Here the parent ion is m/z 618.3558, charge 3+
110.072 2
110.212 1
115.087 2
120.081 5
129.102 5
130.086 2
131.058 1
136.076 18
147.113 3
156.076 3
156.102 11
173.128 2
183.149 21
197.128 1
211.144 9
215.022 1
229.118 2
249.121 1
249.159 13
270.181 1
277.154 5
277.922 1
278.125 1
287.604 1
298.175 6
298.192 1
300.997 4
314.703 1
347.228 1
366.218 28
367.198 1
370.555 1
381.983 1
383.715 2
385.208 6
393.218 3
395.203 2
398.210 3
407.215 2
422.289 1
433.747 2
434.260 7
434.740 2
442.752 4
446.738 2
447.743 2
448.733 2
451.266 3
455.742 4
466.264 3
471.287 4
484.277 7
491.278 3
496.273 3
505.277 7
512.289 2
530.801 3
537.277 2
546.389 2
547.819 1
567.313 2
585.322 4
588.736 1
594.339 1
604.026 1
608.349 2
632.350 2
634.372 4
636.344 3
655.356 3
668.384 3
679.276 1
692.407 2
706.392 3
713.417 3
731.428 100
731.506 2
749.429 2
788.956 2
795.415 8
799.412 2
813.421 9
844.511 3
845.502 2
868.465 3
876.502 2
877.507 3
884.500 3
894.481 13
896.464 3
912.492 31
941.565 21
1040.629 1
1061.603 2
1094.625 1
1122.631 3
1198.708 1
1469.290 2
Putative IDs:
1. YLIQHGTVPIPK[Lactyl]SVTK: 0.90
PTMs: lactylation on K12
Monoisotopic mass: 1852.0458 Da
Precursor error: -0.1 ppm
Intensity explained: 75%
Backbone bonds with an ion: 12 of 15
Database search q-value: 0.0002
Measured neutral mass: 1852.046 Da
Fragment assignments: 110.072 is immonium H, 129.102 is y1-H2O, 130.086 is y1-NH3, 136.076 is immonium Y, 147.113 is y1, 183.149 is internal-PI-CO, 197.128 is internal-VP, 211.144 is internal-PI, 249.159 is a2, 270.181 is internal-PK[Lactyl]-CO, 277.154 is b2, 298.175 is internal-PK[Lactyl], 347.228 is y3, 366.218 is y6^2, 367.198 is internal-PK[Lactyl]S-H2O, 385.208 is internal-PK[Lactyl]S, 395.203 is internal-HGTV, 398.210 is b7-H2O^2, 407.215 is b7^2, 434.260 is y4, 447.743 is b8-H2O^2, 471.287 is y8^2, 484.277 is internal-PK[Lactyl]SV, 496.273 is b9-H2O^2, 505.277 is b9^2, 585.322 is internal-PK[Lactyl]SVT, 634.372 is y5, 655.356 is b5, 668.384 is y12^2, 713.417 is y6-H2O, 731.428 is y6, 788.956 is y14^2, 795.415 is b7-H2O, 813.421 is b7, 844.511 is y7, 845.502 is y15^2, 884.500 is a8, 894.481 is b8-H2O, 912.492 is b8, 941.565 is y8, 1040.629 is y9, 1122.631 is b10, 1198.708 is y11

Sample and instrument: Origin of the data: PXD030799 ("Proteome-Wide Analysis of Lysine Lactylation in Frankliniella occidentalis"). The sample was sourced from Frankliniella sp. BIOUG14947-G11. Survey of lysine lactylation across the proteome of the western flower thrips, a vector of plant viruses. Whole thrips proteins were digested and lactylated peptides were enriched with an anti-lactyllysine antibody; there are no experimental groups. Whole thrips ground in liquid nitrogen, urea lysis, TCA precipitation, trypsin digestion, anti-L-lactyllysine antibody immunoaffinity enrichment; nanoLC reversed-phase C18, 60 min gradient, Orbitrap data-dependent MS/MS (HCD). The sample: material: whole insect; extract: anti-lactyllysine immunoaffinity enrichment. Digestion: trypsin. The measurements used Q Exactive HF as the mass spectrometer and HCD for fragmentation.